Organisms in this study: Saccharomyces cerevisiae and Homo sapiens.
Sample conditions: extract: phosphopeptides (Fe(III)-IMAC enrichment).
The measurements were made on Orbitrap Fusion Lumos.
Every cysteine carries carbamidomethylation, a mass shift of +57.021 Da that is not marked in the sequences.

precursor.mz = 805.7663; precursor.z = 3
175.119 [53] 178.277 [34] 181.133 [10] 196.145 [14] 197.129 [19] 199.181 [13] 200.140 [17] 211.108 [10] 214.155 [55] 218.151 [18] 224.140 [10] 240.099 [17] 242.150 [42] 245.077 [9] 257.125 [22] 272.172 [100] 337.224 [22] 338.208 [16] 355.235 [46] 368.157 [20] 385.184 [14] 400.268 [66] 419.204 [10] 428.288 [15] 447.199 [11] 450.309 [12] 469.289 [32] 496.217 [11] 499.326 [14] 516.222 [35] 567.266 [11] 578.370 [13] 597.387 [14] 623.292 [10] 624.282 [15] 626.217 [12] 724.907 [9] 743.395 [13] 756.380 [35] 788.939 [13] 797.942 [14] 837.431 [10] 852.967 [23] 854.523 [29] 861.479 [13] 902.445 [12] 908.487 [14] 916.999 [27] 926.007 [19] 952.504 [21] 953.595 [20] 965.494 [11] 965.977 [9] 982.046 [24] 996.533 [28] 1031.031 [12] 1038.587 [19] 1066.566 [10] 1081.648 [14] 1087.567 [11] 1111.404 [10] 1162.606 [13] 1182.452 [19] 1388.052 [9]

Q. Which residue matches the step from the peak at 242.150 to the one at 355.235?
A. A residue mass of 113.084, that of leucine or isoleucine (L/I), matches the observed gap of 113.085.

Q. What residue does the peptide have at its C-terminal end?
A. Arginine, symbol R.

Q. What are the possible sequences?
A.
- QLLLQQQQQQQVSGLKS(ph)PKR (99%)

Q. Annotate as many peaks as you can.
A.
- 400.268: y3
- 214.155: a2
- 175.119: y1
- 355.235: b3
- 242.150: b2
- 469.289: y4-H3PO4
- 854.523: y8-H3PO4
- 982.046: y17-H3PO4²⁺
- 337.224: b3-H2O
- 257.125: int. QQ
- 952.504: y8
- 953.595: y9-H3PO4
- 1038.587: y18-H3PO4²⁺
- 338.208: b3-NH3
- 597.387: y5-H3PO4
- 385.184: int. QQQ
- 1081.648: y10-H3PO4
- 1162.606: y10-NH3
- 578.370: b5-H2O
- 861.479: y15-H3PO4²⁺
- 450.309: b4-H2O
- 1031.031: y17²⁺
- 1087.567: y18²⁺
- 567.266: y4
- 965.494: y16-H2O²⁺
- 837.431: y14-H2O²⁺
- 224.140: b2-H2O
- 965.977: y16-NH3²⁺

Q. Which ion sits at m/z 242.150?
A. The peak at m/z 242.150 is b2: the first 2 residues (QL), charge 1+.

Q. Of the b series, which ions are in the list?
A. b2 and b3.

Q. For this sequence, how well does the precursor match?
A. The error is -1.0 ppm relative to the theoretical m/z of 805.7671.

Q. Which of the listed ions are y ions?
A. y1, y3, y4, y8, y17 and y18.